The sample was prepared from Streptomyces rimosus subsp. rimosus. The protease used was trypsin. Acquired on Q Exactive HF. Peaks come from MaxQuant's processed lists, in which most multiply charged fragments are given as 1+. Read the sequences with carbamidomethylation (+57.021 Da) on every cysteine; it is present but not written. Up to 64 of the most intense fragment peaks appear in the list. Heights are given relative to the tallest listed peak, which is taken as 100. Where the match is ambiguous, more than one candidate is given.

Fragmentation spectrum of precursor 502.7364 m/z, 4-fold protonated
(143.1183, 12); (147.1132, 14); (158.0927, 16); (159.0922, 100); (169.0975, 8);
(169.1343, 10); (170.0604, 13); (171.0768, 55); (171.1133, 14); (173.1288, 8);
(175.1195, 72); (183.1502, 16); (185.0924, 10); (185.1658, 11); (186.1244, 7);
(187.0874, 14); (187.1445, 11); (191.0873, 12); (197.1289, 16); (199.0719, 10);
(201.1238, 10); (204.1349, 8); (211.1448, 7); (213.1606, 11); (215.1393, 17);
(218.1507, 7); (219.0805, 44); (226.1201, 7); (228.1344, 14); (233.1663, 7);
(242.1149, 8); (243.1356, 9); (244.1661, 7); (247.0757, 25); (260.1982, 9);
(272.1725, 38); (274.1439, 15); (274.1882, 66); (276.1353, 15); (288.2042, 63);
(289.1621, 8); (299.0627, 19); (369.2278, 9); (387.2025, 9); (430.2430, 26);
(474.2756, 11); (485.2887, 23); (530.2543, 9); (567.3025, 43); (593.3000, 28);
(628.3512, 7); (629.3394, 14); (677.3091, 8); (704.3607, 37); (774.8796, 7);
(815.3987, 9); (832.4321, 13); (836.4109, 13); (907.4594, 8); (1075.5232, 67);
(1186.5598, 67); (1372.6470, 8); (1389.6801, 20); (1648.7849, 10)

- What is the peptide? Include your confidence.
  1. DMITSAWQGWQHHRPSA [99%]

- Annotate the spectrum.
  imm W at 159.0922, y10-17 at 1186.5598, y9 at 1075.5232, a2 at 219.0805, y5 at 567.3025, y6 at 704.3607, y4 at 430.2430, b2 at 247.0757, y11 at 1389.6801, y3 at 274.1439, y7 at 832.4321, y14 at 1648.7849, y7-17 at 815.3987, y11-17 at 1372.6470

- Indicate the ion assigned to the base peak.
  m/z: 159.0922 | Ion: imm W | Description: the immonium ion of tryptophan

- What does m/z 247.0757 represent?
  The ion b2 accounts for m/z 247.0757: the first 2 residues (DM), charge 1+.

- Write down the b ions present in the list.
  b2.

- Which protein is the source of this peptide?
  UDP-glucose 4-epimerase (galE3, A0ABY3Z6Q0), residues 309 to 325.